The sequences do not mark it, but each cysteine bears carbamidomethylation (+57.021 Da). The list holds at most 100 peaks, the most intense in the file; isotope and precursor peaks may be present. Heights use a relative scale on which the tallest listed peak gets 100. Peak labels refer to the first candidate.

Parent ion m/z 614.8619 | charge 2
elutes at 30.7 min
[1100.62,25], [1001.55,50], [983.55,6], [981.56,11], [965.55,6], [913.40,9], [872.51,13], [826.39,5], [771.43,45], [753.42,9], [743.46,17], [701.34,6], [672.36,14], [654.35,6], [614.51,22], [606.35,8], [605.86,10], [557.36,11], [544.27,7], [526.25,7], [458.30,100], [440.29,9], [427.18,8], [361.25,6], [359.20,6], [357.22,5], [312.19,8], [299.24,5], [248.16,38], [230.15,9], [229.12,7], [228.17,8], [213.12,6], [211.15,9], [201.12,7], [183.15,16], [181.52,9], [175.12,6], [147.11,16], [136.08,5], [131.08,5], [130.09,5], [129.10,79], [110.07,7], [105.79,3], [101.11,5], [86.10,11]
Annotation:
* 86.10 = immonium L/I
* 101.11 = a1
* 129.10 = y1-18
* 130.09 = y1-17
* 147.11 = y1
* 201.12 = internal VE-28
* 211.15 = b2-17
* 228.17 = b2
* 229.12 = internal VE
* 230.15 = y2-18
* 248.16 = y2
* 312.19 = internal PLT
* 357.22 = b3
* 361.25 = y3
* 440.29 = y4-18
* 458.30 = y4
* 557.36 = y5
* 605.86 = prec-18^2+
* 606.35 = prec-17^2+
* 654.35 = b6-18
* 672.36 = b6
* 743.46 = y7
* 753.42 = b7-18
* 771.43 = b7
* 872.51 = y8
* 981.56 = b9
* 983.55 = y9-18
* 1001.55 = y9
* 1100.62 = y10
Top candidate: KVEESVVPLTK, near certain
PTMs: none | Calculated monoisotopic mass: 1227.7075 Da | Precursor error: +1.5 ppm | Source protein: Replication factor C subunit 1 (TGME49_235170, S8GEA3) | Location: 439-449 | Taxon: Toxoplasma gondii | Measured neutral mass: 1227.709 Da | Residues the ladder does not order: S5-V6

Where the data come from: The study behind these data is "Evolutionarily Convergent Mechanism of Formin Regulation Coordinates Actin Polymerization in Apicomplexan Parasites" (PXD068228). Sampled organism(s): Toxoplasma gondii ME49. Digestion enzyme: trypsin. Instrument for these spectra: Orbitrap Eclipse.